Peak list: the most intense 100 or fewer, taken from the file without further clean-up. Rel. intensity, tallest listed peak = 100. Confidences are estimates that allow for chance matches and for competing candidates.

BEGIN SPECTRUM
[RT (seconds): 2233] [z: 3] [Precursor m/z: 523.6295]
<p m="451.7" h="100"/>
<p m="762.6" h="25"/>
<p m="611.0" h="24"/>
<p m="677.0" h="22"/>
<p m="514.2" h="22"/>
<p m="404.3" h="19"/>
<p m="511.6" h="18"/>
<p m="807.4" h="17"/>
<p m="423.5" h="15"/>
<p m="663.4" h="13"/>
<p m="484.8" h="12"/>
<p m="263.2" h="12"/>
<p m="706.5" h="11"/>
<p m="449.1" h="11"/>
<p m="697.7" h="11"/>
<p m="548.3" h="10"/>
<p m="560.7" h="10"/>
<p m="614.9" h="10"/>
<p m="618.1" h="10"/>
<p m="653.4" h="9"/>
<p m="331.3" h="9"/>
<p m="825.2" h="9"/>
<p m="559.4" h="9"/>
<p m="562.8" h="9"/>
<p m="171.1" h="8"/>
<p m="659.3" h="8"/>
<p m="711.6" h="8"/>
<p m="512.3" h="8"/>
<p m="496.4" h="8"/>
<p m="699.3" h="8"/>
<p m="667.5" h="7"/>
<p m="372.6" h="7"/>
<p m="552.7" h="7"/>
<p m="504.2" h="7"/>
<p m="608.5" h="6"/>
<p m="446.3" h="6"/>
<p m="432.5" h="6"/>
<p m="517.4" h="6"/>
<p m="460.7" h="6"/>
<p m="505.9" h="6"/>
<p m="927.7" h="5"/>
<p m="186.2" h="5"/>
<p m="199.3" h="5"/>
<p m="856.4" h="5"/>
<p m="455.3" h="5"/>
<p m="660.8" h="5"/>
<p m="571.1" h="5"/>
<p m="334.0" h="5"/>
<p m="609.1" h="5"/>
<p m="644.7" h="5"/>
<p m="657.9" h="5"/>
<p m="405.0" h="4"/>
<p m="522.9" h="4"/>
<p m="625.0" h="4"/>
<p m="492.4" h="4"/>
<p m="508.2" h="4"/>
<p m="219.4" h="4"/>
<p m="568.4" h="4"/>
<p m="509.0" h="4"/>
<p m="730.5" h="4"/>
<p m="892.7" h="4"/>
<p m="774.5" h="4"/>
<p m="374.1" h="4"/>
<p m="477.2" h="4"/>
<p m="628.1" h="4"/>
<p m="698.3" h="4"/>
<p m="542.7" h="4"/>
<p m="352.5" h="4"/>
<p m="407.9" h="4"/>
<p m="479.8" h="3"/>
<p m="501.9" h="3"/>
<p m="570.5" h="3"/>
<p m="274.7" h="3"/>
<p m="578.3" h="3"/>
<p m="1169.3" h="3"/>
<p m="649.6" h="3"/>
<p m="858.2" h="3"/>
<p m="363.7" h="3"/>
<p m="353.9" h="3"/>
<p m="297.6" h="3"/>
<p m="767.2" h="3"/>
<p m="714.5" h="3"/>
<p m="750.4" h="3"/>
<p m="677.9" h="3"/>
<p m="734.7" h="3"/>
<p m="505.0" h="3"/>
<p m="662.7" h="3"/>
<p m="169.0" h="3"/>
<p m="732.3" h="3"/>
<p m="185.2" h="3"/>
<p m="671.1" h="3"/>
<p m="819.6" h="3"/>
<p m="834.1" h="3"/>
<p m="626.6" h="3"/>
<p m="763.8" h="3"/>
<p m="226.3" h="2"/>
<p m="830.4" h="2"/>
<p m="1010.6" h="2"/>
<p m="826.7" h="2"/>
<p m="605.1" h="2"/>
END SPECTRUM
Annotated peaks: 171.1 a2, 199.3 b2, 331.3 y3, 404.3 y7^2+, 423.5 b8-H2O^2+, 446.3 y4, 451.7 y8-H2O^2+ or y12-H2O^3+, 460.7 y8^2+, 496.4 y9^2+, 505.9 b9^2+, 559.4 y5, 560.7 y10^2+, 562.8 b10^2+, 578.3 b5, 611.0 b11-H2O^2+, 706.5 y6, 762.6 b7, 763.8 b7 isotope, 807.4 y7, 1010.6 b9
Potential peptides: {"VVHIEALTM(ox)LDLAK": "99%"}
Modifications: oxidation on M9
Theoretical neutral mass: 1567.8644 Da
Mass error: +1.5 ppm
Matched intensity: 40%
Backbone bonds with an ion: 9 of 13
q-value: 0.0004
Protein: Glutamine synthetase (glnA_1, A0A136WDX0)

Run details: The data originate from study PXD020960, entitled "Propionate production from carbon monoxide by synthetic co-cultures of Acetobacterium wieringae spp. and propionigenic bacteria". The study's record names Acetobacterium wieringae and Anaerotignum neopropionicum DSM 3847. The sample: strain: Acetobacterium wieringae strain JM + Anaerotignum neopropionicum DSM 3847; material: cell pellet; treatment: carbon monoxide with 20 mM acetate; medium: basal medium with 1 mM formate, 0.1 g/L yeast extract, 20 mM acetate, CO/N2/CO2 (50:30:20) headspace; time: day 15; extract: SDS lysate, in-gel trypsin digest; fraction: gel slice 1. Proteins were cut into peptides with trypsin. Fragmentation was carried out by CID, with LTQ Orbitrap as the instrument. Fragment tolerance: 0.5 m/z.